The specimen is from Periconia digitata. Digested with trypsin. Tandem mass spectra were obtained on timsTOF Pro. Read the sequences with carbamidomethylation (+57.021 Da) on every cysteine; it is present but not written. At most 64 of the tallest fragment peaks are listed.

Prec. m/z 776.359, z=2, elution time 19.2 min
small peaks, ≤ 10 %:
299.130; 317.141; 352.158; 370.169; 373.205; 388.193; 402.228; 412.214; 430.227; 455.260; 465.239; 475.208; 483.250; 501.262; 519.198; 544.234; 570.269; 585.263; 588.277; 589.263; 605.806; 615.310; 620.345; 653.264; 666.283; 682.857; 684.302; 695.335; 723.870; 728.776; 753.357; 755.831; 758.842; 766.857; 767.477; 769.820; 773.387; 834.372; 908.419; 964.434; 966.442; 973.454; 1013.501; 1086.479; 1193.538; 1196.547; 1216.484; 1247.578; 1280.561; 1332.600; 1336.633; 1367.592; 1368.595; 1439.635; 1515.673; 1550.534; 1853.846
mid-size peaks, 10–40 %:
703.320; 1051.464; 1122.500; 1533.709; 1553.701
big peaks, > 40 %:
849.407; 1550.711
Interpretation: IASSAASDPGDLYER - 0.99
Modified residues: none | Molecular formula: C65H102N18O26 | Share of listed intensity explained: 39% | From protein: Involucrin repeat protein (PDIGIT_LOCUS8167, A0A9W4XNM9) | Peptide ends: one end was not made by the enzyme
Explained peaks:
317.141,int. ASSA
412.214,b5-H2O+
430.227,b5+
483.250,b6-H2O+
501.262,b6+
684.302,y13++
695.335,y5+
703.320,b8+
849.407,y7+
964.434,y8+
1051.464,y9+
1122.500,y10+
1193.538,y11+
1280.561,y12+
1367.592,y13+